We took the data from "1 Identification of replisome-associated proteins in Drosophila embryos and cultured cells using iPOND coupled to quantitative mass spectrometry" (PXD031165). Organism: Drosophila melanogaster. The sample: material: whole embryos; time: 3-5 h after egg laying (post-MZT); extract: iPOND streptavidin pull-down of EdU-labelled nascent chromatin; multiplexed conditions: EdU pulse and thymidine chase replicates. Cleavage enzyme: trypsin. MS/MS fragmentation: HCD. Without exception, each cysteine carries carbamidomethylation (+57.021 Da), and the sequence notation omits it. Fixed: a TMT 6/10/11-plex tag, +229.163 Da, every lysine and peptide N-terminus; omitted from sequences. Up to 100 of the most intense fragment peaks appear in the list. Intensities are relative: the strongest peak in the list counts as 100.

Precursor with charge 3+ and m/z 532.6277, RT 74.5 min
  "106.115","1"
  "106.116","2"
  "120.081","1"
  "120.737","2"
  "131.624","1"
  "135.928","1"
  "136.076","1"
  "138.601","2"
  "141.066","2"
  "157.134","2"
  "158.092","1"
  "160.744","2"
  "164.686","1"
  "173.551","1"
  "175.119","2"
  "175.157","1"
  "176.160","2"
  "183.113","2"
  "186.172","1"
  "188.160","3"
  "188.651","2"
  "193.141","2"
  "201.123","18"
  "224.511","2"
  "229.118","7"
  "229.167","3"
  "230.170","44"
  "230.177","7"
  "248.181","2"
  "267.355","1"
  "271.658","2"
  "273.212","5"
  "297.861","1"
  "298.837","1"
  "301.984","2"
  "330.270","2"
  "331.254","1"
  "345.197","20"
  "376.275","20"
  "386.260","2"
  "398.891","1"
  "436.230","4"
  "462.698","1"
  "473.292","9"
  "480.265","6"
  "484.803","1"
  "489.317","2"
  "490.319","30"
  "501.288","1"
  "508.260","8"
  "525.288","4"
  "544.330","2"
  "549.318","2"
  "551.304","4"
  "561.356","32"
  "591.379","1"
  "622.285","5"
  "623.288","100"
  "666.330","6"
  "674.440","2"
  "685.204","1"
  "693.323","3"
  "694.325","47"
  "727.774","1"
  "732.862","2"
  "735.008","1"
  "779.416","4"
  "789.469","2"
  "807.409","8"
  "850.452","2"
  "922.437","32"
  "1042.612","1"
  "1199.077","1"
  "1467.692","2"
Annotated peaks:
* 376.275 = y1
* 490.319 = y2
* 561.356 = y3
* 674.440 = y4
* 789.469 = y5
* 345.197 = b1
* 508.260 = b2
* 623.288 = b3
* 694.325 = b4
* 807.409 = b5
* 922.437 = b6
* 473.292 = y2-NH3
* 544.330 = y3-NH3
* 480.265 = a2
* 666.330 = a4
* 779.416 = a5
* 201.123 = LD-CO internal
* 229.118 = LD internal
* 136.076 = Y immonium
* 230.170 = intact tag
Potential peptides:
1. DYDALDIANK - high
Formula: C65[13C]8H116N14[15N]2O23
Calculated monoisotopic mass: 1594.8608 Da
Precursor mass error: +0.3 ppm
Protein: IP17216p (RpL23a, A1A6X4)
Protein positions: 256-265
Stretches of unproven order: none